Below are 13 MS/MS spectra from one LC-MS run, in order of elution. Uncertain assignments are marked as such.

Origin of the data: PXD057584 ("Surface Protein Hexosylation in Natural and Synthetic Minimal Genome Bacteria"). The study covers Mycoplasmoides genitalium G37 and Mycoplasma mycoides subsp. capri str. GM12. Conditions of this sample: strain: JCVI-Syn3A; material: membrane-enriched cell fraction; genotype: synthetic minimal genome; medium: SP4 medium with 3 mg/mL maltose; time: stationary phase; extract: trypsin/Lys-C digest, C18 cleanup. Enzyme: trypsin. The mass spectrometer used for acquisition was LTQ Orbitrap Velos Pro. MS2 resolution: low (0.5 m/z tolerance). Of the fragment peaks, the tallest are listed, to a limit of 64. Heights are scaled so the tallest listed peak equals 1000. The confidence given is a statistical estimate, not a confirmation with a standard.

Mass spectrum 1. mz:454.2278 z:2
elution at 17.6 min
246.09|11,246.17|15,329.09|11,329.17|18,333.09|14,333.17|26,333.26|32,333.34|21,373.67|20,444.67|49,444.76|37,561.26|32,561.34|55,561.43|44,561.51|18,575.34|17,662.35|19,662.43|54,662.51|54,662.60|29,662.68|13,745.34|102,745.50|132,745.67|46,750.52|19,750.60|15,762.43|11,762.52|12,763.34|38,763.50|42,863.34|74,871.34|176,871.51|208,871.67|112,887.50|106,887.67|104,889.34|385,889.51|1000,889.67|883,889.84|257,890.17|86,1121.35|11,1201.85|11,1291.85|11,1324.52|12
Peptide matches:
- SGTTLDSAR: 85%
Observed mass: 906.441 Da
Order taken from the database: S1-G2, L5-D6, S7-R9
Explained peaks:
ion	m/z
y3	333.26
y5	561.34
b6	575.34
y7-H2O	745.50
y7	763.50

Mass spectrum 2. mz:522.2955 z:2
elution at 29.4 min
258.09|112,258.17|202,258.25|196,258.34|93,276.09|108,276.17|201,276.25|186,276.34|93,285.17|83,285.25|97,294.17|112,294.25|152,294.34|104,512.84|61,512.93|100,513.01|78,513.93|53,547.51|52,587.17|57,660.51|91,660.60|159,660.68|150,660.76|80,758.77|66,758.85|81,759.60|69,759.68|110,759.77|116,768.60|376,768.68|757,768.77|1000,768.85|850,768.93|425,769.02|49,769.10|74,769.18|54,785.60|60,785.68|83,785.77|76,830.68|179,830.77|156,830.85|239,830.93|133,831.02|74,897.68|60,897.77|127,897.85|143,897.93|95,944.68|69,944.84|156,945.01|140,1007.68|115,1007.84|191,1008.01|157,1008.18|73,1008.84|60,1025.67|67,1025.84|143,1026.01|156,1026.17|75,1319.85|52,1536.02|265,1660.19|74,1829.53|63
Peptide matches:
- VNAVLRDEK: 90%
Observed mass: 1042.576 Da
Order taken from the database: R6-D7
Explained peaks:
ion	m/z
y2-H2O	258.34
y2	276.17
b3	285.25
y4	547.51
y5	660.60
y6	759.77
b7	768.77
y7	830.85
b8	897.85
y8	944.84

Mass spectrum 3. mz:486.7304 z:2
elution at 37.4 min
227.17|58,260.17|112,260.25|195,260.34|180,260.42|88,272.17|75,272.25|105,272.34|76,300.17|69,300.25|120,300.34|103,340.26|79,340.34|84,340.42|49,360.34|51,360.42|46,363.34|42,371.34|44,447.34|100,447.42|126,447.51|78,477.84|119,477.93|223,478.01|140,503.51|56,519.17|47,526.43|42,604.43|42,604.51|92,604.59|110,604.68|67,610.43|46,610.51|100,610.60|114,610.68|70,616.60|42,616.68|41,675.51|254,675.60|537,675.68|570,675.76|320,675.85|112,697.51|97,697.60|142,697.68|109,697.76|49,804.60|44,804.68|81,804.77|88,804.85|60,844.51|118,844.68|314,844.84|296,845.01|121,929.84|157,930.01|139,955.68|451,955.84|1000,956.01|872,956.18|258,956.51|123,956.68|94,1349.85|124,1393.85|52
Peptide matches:
- GAFSYSGQR: 70%
Observed mass: 971.446 Da
Explained peaks:
ion	m/z
y6-H2O^2	340.42
y3	360.34
b4	363.34
y4	447.42
p-H2O^2	477.93
b5	526.43
y5	610.60
y6	697.60
y7	844.68

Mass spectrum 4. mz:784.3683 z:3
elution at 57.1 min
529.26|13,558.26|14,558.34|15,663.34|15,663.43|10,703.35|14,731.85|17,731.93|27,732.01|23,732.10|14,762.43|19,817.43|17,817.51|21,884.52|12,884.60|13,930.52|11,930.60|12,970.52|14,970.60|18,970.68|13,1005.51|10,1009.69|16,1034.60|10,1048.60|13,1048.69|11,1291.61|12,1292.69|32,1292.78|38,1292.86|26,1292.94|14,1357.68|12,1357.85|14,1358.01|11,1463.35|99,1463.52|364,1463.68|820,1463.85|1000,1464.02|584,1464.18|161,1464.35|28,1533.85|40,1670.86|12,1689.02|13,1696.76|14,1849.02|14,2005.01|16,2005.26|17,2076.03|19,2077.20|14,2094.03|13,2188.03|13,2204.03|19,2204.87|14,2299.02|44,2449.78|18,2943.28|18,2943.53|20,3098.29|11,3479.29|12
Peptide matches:
- LEEQYGQQSQTELNEADIQK: 80%
Observed mass: 2350.083 Da
Explained peaks:
ion	m/z
b5	663.43
y7	817.51
b11	1292.78

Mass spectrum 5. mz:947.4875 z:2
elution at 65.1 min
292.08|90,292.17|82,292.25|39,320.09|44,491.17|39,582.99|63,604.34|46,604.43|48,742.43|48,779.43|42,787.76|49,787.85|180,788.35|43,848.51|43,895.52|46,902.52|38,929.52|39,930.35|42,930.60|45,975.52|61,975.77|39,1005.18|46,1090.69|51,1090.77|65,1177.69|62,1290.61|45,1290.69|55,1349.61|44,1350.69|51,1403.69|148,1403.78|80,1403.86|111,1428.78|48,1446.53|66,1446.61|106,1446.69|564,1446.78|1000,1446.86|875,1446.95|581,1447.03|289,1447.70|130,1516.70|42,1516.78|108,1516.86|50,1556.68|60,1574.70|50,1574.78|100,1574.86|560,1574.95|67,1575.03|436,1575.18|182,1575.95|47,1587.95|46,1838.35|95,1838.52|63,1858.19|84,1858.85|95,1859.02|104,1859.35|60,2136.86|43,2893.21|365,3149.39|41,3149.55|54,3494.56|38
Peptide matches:
- [Carbamidomethyl]-YVKPSATDEEIILAC[Carbamidomethyl]K: 70%
Observed mass: 1892.960 Da
Explained peaks:
ion	m/z
a2	292.08
b2	320.09
y4	491.17
y14^2	787.85
b8-NH3	902.52
y8	975.52
y9	1090.77
b10	1177.69
b11	1290.69
y12	1349.61
b12	1403.69
y13-H2O	1428.78
y13	1446.78
b13	1516.78
y14-H2O	1556.68
y14	1574.86
b14	1587.95

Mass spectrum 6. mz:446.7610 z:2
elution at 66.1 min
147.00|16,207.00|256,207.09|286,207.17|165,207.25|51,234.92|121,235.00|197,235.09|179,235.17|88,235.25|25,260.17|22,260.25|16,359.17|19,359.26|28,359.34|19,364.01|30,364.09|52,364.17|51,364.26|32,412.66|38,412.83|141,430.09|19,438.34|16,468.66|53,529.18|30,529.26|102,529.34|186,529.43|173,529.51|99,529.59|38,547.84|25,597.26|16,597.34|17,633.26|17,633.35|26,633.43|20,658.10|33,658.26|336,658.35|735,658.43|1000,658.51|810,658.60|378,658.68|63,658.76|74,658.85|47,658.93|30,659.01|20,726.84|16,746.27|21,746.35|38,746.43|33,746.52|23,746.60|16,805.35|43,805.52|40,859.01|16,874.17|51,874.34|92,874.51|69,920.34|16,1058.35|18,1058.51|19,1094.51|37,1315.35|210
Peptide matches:
- SFEGLVIK: 98%
Observed mass: 891.507 Da
Order taken from the database: G4-L5
Explained peaks:
ion	m/z
a2	207.09
b2	235.00
y2	260.17
y3	359.26
b3	364.09
y5	529.34
b6	633.35
y6	658.43
b7	746.35
y7	805.35

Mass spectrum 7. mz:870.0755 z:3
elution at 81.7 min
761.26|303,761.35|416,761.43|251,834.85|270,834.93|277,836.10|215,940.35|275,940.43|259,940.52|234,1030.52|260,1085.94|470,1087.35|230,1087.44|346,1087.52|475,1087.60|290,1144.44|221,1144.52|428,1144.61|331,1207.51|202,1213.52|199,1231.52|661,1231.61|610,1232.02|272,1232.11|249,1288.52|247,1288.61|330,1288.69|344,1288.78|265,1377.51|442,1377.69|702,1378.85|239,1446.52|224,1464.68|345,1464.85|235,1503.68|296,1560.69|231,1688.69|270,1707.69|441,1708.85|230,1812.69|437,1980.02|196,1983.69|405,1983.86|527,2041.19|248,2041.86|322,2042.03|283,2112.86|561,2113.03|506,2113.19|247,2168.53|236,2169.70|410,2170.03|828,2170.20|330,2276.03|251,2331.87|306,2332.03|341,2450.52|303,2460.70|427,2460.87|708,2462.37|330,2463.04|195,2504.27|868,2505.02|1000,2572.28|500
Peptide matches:
- NNHEVLVESGAGLGSGFSDLE[Carbamidomethyl]YEK: 15%
- NNHEVLVESGAGLGSGFSD[Carbamidomethyl]LEYEK: 15%
- NNHEVLVESGAGLGSGFSDLEYE[Carbamidomethyl]K: 5%
Positional isomers that this scan does not fully resolve.
Observed mass: 2607.205 Da
Explained peaks for the leading candidate:
ion	m/z
b16^2	761.35
b17^2	834.93
y7	940.35
b21^2	1085.94
y8	1087.52
y9	1144.52
b12	1207.51
y10-H2O	1213.52
y10	1231.52
b23^2	1232.02
y11	1288.69
b14	1377.69
b14 M+1	1378.85
b15	1464.68
b16-H2O	1503.68
b20	1983.86
b21	2170.03

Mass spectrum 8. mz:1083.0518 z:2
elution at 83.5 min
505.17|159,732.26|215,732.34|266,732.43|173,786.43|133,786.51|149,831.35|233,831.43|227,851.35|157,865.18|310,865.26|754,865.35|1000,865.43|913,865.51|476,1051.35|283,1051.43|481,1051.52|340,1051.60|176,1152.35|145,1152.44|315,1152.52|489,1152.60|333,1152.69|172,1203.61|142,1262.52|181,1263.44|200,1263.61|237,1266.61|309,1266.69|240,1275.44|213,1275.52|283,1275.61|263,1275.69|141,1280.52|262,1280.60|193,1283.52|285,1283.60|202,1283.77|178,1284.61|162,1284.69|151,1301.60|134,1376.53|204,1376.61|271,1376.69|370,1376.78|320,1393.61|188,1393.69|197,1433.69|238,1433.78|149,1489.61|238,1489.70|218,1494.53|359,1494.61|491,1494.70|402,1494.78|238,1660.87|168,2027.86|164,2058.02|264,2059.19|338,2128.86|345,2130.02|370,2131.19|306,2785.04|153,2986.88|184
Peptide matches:
- IASQYLLTSDELVQVDDQK: 85%
Observed mass: 2164.089 Da
Order taken from the database: I1-L6, S9-L12, Q14-V15, D16-K19
Explained peaks:
ion	m/z
y4	505.17
y6	732.34
y7	831.35
b11-H2O	1203.61
y11	1275.52
y12	1376.69
b13	1433.69
y13	1489.61
b15	1660.87

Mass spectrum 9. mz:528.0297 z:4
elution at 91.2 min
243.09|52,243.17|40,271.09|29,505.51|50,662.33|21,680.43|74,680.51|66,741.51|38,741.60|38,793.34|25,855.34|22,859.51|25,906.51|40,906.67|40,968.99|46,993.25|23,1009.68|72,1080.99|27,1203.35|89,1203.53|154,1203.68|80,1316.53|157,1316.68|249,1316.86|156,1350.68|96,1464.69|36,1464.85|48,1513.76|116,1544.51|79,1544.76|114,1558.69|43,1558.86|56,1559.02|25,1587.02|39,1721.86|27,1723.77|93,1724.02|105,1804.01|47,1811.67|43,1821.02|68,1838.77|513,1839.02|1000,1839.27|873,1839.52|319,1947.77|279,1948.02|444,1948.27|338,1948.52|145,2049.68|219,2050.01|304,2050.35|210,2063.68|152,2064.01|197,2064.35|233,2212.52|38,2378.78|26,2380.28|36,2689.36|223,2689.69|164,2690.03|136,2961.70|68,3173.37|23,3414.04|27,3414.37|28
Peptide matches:
- [Carbamidomethyl]-NVDHIEHVSDLLEYLKK: 60%
Observed mass: 2108.090 Da
Explained peaks:
ion	m/z
a2	243.09
b2	271.09
y5-H2O	662.33
y5	680.43
y6	793.34
y7	906.51
b10	1203.53
b11	1316.68
b13	1558.86
y13	1587.02
b14	1721.86
y14	1724.02
y15-H2O	1821.02
y15	1839.02

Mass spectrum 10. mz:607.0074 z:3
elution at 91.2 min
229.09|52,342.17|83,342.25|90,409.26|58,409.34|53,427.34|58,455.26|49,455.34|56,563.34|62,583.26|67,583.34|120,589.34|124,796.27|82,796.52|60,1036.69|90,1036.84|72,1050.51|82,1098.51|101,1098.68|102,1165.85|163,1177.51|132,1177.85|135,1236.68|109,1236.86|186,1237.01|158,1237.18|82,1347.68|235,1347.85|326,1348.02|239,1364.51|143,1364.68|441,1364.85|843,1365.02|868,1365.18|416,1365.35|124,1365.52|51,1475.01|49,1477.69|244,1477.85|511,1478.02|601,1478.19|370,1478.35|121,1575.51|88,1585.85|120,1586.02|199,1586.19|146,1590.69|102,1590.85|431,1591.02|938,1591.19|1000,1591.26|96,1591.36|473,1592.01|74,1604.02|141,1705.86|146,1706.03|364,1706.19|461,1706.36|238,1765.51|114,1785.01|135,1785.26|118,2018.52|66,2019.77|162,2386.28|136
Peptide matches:
- IDLIQAEGINNLIH[Carbamidomethyl]AK: 30%
Observed mass: 1818.000 Da
Explained peaks:
ion	m/z
b2	229.09
b3	342.25
a4	427.34
b4	455.34
b5 or y10^2	583.34
y14^2	796.27
y9	1036.69
y10	1165.85
y11	1236.86
y12-NH3	1347.85
y12	1365.02
y13	1478.02
y14	1591.19
y15	1706.19

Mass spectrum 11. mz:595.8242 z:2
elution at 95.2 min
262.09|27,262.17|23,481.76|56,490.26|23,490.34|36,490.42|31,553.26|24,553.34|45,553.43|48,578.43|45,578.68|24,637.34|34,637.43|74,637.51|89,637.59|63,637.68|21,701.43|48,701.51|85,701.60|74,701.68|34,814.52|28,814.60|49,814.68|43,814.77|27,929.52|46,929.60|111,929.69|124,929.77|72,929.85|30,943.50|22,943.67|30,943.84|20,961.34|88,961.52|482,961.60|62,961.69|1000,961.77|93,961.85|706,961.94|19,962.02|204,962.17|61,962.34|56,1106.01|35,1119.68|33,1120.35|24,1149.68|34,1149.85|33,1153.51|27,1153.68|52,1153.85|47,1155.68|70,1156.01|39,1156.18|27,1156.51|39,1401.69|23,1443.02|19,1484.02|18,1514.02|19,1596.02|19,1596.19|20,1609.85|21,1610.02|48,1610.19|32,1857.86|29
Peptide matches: no reliable match
Observed mass: 1189.634 Da

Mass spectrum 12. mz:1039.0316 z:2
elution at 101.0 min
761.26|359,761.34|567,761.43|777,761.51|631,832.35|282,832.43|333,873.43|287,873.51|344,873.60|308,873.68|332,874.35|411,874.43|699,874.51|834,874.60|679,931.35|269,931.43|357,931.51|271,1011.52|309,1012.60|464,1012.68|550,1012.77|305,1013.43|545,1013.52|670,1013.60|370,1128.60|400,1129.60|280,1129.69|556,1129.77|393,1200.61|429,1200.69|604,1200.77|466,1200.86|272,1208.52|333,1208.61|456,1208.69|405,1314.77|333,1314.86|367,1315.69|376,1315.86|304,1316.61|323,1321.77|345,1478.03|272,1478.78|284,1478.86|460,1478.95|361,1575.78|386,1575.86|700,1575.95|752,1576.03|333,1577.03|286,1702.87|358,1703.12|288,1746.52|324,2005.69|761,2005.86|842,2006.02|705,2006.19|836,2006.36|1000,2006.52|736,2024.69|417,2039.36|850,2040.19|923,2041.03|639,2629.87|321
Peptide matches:
- VSLNDAYDAVGVISQAVNNK: 75%
Observed mass: 2076.049 Da
Explained peaks:
ion	m/z
y16^2	832.43
y8	873.51
b9-H2O	931.43
y11	1128.60
y11 M+1	1129.60
y13	1314.86
y13 M+1	1315.69
y14	1478.03
b17	1702.87

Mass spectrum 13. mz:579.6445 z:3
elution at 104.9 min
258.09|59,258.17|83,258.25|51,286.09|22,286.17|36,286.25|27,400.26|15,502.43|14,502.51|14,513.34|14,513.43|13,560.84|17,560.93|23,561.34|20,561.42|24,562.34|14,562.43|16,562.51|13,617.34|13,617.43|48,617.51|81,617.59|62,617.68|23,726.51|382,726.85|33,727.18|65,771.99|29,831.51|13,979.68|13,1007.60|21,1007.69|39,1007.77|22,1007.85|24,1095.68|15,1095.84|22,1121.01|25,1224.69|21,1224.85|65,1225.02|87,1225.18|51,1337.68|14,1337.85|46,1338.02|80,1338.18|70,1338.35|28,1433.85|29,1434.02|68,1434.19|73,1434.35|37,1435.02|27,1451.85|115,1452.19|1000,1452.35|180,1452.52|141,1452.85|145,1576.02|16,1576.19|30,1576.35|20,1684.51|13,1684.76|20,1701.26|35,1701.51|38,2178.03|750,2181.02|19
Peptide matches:
- [Carbamidomethyl]-DINIEDHLIDTILR: 30%
- D[Carbamidomethyl]INIEDHLIDTILR: 5%
Positional isomers that this scan does not fully resolve.
Observed mass: 1735.912 Da
Explained peaks for the leading candidate:
ion	m/z
a2	258.17
b2	286.17
y4	502.51
b4	513.43
b9^2	560.93
y5	617.51
y12^2	726.51
b8	1007.69
y9	1095.84
y10	1225.02
y11	1338.02
y12-H2O	1434.02
y12	1452.19